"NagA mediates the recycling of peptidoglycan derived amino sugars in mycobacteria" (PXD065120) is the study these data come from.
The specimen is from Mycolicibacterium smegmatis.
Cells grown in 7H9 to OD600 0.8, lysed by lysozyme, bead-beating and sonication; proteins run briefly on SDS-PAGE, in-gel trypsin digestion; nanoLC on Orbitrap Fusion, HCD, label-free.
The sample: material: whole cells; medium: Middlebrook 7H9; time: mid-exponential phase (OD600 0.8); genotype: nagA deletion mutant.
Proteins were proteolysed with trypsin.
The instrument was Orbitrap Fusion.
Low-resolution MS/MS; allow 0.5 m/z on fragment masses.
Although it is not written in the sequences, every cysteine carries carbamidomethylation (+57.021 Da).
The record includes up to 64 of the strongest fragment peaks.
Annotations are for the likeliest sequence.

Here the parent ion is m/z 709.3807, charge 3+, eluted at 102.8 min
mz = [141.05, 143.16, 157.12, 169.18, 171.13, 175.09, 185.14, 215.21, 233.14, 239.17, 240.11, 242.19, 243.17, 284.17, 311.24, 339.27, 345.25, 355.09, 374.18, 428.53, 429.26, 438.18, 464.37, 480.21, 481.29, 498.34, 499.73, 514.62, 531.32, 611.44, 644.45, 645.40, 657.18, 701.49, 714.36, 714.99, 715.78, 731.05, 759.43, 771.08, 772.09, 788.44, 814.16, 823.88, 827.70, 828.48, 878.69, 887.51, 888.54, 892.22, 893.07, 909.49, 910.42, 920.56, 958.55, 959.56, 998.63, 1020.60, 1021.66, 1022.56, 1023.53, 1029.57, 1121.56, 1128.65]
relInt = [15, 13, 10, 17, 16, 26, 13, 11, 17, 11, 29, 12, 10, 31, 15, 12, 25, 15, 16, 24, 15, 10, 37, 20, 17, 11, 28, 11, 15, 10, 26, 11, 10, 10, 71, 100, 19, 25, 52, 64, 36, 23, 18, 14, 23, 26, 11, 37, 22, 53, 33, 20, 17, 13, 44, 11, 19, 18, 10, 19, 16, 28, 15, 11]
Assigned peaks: 157.12 y1-H2O; 175.09 y1; 233.14 a2; 345.25 y3; 374.18 b3; 464.37 b9^2+; 531.32 y5; 611.44 b13-H2O^2+; 644.45 y6; 759.43 y7 or b7; 828.48 a8; 887.51 y9; 888.54 y9 isotope; 909.49 b9-H2O; 958.55 y10; 959.56 y10 isotope; 998.63 b10; 1029.57 y11; 1128.65 y12
First choice: M(+15.99)LLASLNPAAVAAGADIADAVR
How sure: firm
Modifications: oxidation on M1; Matched intensity: 32%; Backbone bonds with an ion: 10 of 21; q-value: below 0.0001; Protein match: Acyl-CoA synthase (MSMEG_5114, A0R2H4); Position in protein: 1-22; Species: Mycolicibacterium smegmatis; Precursor neutral mass: 2125.120 Da; Residues the ladder does not order: M1-L3, A4-A9, G14-D16, A18-D19, A20-V21